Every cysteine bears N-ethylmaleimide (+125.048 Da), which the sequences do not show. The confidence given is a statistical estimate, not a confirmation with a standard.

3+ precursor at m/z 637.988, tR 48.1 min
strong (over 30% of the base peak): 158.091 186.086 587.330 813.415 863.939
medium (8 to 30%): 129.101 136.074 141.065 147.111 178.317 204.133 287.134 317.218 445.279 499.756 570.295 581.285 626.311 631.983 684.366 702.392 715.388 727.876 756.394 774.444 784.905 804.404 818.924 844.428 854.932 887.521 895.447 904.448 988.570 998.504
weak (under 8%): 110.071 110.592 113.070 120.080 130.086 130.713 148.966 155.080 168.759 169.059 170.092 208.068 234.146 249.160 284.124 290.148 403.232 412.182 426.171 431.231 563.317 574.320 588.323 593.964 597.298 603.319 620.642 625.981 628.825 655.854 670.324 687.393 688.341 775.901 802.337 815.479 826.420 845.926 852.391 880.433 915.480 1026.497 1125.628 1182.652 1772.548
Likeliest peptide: NATGGGSGGAGHTLSLEGALGK - 0.99
PTMs: none
Elemental formula: C78H130N26O30
Explained intensity: 58%
Cleavages seen: 18 of 21
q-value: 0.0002
Protein match: BY PROTMAP: gi|472587392|gb|EMS24891.1| DNA topoisomerase 2-associated protein PAT1 [Rhodosporidium toruloides NP11] gi|647401322|emb|CDR47487.1| RHTO0S14e04192g1_1 [Rhodosporidium toruloides] (FGENESH: predicted gene_2.669, A0A0K3C7F9)
Species: Rhodotorula toruloides
Neutral mass: 1910.942 Da
Explained peaks:
- y1, 147.111
- y2, 204.133
- y3, 317.218
- y5, 445.279
- y6, 574.320
- y7, 687.393
- y8, 774.444
- y9, 887.521
- y10, 988.570
- y11, 1125.628
- y11^2+, 563.317
- y12, 1182.652
- y14^2+, 655.854
- y15^2+, 684.366
- y16^2+, 727.876
- y17^2+, 756.394
- y18^2+, 784.905
- y19^2+, 813.415
- y20^2+, 863.939
- b2, 186.086
- b3, 287.134
- y1-18, 129.101
- y1-17, 130.086
- y18-18^2+, 775.901
- y19-18^2+, 804.404
- b2-17, 169.059
- a2, 158.091
- p-18^3+, 631.983
- imm(H), 110.071

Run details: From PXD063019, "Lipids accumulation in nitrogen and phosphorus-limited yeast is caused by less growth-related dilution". The study's record names Yarrowia lipolytica and Rhodotorula toruloides. Sample details: strain: IFO0880; material: cells; method: label-free data-dependent acquisition, Orbitrap Fusion Lumos. The digest was prepared with trypsin. Fragmentation used: HCD.